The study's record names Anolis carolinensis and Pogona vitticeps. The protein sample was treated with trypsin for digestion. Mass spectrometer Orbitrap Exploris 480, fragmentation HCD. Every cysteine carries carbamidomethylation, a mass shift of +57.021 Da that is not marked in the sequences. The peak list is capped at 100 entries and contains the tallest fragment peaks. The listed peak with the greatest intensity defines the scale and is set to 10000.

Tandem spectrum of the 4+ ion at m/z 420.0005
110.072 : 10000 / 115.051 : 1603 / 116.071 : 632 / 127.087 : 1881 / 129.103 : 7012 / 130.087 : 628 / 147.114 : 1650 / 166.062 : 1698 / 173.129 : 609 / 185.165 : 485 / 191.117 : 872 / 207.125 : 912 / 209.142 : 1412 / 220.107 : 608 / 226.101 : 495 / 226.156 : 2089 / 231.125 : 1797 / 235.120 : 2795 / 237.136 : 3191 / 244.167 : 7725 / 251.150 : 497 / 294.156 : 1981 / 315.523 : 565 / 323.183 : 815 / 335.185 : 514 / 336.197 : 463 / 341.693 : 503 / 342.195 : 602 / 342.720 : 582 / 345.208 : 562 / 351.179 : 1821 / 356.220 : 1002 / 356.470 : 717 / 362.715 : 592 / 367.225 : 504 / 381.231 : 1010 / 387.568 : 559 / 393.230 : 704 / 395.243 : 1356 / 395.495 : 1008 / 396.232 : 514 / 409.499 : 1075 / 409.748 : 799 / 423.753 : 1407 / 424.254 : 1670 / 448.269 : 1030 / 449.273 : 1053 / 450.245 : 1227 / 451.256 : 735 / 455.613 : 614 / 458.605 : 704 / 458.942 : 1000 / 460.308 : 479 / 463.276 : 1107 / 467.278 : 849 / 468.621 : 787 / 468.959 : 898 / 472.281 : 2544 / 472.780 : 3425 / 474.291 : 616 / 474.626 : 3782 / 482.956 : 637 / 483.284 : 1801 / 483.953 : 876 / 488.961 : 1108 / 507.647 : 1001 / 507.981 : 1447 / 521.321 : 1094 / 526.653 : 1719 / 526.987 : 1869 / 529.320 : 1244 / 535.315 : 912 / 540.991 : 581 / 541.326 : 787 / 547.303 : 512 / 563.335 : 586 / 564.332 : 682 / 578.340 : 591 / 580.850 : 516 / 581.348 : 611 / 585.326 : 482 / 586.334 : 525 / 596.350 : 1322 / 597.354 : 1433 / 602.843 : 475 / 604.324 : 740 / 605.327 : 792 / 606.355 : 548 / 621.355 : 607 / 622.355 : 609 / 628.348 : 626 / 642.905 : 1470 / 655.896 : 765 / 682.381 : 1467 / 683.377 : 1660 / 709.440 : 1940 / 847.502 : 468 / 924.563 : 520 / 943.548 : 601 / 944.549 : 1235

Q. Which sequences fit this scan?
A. GGVHVK(carb)LPHLSKHPK
Reliability: very likely

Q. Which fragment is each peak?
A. immonium H (110.072), b2 (115.051), y1-H2O (129.103), y1-NH3 (130.087), y1 (147.114), y3++ (191.117), y2-H2O (226.156), y2 (244.167), int GVH (294.156), a4 (323.183), b4 (351.179), y3 (381.231), int GVHV (393.230), y7++ (423.753), b5 (450.245), y8-H2O++ (463.276), y8++ (472.281), int HVK(carb)L (521.321), b10++ (541.326), int PHLSK (563.335), y5-H2O (578.340), y5 (596.350), b6-NH3 (604.324), b6 (621.355), y6 (709.440), y8 (943.548)

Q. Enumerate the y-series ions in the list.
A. y1, y2, y3, y5, y6, y7 and y8.

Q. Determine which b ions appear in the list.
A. b2, b4, b5, b6 and b10.

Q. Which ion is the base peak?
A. m/z 110.072 corresponds to immonium H, i.e. the immonium ion of histidine.